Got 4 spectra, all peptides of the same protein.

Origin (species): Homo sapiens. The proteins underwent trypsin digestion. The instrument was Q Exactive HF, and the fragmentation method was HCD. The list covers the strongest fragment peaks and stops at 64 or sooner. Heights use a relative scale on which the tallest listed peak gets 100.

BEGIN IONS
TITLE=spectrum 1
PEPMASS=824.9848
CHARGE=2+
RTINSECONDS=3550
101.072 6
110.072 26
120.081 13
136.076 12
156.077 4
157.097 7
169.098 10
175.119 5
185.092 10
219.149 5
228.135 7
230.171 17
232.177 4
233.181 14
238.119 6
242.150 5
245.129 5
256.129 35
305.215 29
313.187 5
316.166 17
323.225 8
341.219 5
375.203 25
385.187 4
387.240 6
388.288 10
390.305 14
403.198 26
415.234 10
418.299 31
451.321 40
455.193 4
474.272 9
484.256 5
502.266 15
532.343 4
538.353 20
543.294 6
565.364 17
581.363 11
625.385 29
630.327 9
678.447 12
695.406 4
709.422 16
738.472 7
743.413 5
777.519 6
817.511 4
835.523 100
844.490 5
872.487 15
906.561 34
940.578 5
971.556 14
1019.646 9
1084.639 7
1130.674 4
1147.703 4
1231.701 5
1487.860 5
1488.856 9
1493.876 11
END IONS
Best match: SPAFVQLAPLSSK(+304.21), 99%
Identified fragments: 451.321 -> y1 | 538.353 -> y2 | 625.385 -> y3 | 738.472 -> y4 | 835.523 -> y5 | 906.561 -> y6 | 1019.646 -> y7 | 1147.703 -> y8 | 185.092 -> b2 | 256.129 -> b3 | 403.198 -> b4 | 502.266 -> b5 | 630.327 -> b6 | 743.413 -> b7 | 817.511 -> y5-H2O | 1130.674 -> y8-NH3 | 238.119 -> b3-H2O | 385.187 -> b4-H2O | 484.256 -> b5-H2O | 157.097 -> a2 | 228.135 -> a3 | 375.203 -> a4 | 474.272 -> a5 | 169.098 -> PA internal | 242.150 -> QL internal | 313.187 -> QLA internal | 316.166 -> PAF internal | 341.219 -> VQL internal | 415.234 -> PAFV internal | 543.294 -> PAFVQ internal | 101.072 -> immonium Q | 120.081 -> immonium F | 305.215 -> tag ion

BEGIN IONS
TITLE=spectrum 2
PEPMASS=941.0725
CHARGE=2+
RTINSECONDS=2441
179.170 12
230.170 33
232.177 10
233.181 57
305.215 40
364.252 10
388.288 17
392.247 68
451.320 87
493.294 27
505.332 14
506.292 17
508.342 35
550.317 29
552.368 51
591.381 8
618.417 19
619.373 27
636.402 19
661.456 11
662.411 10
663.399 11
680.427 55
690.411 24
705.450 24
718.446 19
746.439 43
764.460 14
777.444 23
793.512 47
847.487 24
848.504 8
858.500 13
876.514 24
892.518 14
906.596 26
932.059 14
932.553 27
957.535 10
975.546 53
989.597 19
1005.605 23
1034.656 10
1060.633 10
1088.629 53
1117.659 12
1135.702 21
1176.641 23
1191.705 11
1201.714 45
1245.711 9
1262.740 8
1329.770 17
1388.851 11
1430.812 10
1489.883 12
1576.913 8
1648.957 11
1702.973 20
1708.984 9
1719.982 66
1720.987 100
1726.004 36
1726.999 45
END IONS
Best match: (+304.21)-STGPVTQIIQTK(+304.21), 99%
Identified fragments: 451.320 -> y1 | 552.368 -> y2 | 680.427 -> y3 | 793.512 -> y4 | 906.596 -> y5 | 1034.656 -> y6 | 1135.702 -> y7 | 1388.851 -> y10 | 1489.883 -> y11 | 392.247 -> b1 | 493.294 -> b2 | 550.317 -> b3 | 746.439 -> b5 | 847.487 -> b6 | 975.546 -> b7 | 1088.629 -> b8 | 1201.714 -> b9 | 1329.770 -> b10 | 1430.812 -> b11 | 662.411 -> y3-H2O | 663.399 -> y3-NH3 | 957.535 -> b7-H2O | 364.252 -> a1 | 718.446 -> a5 | 1060.633 -> a8 | 932.059 -> prec-H2O 2+ | 932.553 -> prec-NH3 2+ | 305.215 -> tag ion

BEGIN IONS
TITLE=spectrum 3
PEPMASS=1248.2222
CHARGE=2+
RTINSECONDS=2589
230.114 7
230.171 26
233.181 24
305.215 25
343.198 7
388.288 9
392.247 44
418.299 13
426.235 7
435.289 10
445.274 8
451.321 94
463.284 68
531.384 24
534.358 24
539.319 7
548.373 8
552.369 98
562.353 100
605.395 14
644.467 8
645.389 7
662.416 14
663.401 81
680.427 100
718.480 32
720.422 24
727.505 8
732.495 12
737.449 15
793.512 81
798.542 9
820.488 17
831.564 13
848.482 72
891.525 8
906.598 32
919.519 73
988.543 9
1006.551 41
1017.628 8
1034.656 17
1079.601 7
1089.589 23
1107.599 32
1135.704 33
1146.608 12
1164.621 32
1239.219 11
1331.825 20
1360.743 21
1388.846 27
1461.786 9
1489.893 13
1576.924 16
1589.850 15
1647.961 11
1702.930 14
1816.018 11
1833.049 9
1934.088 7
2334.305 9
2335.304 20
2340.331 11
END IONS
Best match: (+304.21)-SAVTGQASTGPVTQIIQTK(+304.21), 99%
Identified fragments: 451.321 -> y1 | 552.369 -> y2 | 680.427 -> y3 | 793.512 -> y4 | 906.598 -> y5 | 1034.656 -> y6 | 1135.704 -> y7 | 1331.825 -> y9 | 1388.846 -> y10 | 1489.893 -> y11 | 1576.924 -> y12 | 1647.961 -> y13 | 1833.049 -> y15 | 1934.088 -> y16 | 392.247 -> b1 | 463.284 -> b2 | 562.353 -> b3 | 663.401 -> b4 | 720.422 -> b5 | 848.482 -> b6 | 919.519 -> b7 | 1006.551 -> b8 | 1107.599 -> b9 | 1164.621 -> b10 | 1360.743 -> b12 | 1461.786 -> b13 | 1589.850 -> b14 | 1702.930 -> b15 | 1816.018 -> b16 | 662.416 -> y3-H2O | 1017.628 -> y6-NH3 | 445.274 -> b2-H2O | 645.389 -> b4-H2O | 988.543 -> b8-H2O | 1089.589 -> b9-H2O | 1146.608 -> b10-H2O | 435.289 -> a2 | 534.358 -> a3 | 820.488 -> a6 | 891.525 -> a7 | 1079.601 -> a9 | 1239.219 -> prec-H2O 2+ | 230.114 -> TQ internal | 343.198 -> TQI internal | 426.235 -> PVTQ internal | 539.319 -> PVTQI internal | 305.215 -> tag ion

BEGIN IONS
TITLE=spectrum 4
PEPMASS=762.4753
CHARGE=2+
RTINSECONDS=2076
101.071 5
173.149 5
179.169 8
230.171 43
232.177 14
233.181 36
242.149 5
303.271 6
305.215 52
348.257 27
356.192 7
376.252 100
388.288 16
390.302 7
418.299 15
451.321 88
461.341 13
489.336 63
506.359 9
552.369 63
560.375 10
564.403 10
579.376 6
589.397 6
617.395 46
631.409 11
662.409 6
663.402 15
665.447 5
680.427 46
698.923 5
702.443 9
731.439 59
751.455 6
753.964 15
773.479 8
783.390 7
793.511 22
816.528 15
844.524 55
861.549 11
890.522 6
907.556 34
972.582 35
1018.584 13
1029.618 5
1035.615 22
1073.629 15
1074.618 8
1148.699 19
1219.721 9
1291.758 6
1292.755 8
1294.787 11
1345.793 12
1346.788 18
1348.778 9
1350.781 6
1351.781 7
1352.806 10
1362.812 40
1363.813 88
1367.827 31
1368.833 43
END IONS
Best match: (+304.21)-LAAAAAATQK(+304.21), 99%
Identified fragments: 451.321 -> y1 | 579.376 -> y2 | 680.427 -> y3 | 751.455 -> y4 | 1035.615 -> y8 | 418.299 -> b1 | 489.336 -> b2 | 560.375 -> b3 | 631.409 -> b4 | 702.443 -> b5 | 773.479 -> b6 | 844.524 -> b7 | 1073.629 -> b9 | 662.409 -> y3-H2O | 663.402 -> y3-NH3 | 1018.584 -> y8-NH3 | 390.302 -> a1 | 461.341 -> a2 | 816.528 -> a7 | 753.964 -> prec-NH3 2+ | 101.071 -> immonium Q | 305.215 -> tag ion

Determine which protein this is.
Host cell factor 1 (HCFC1, P51610).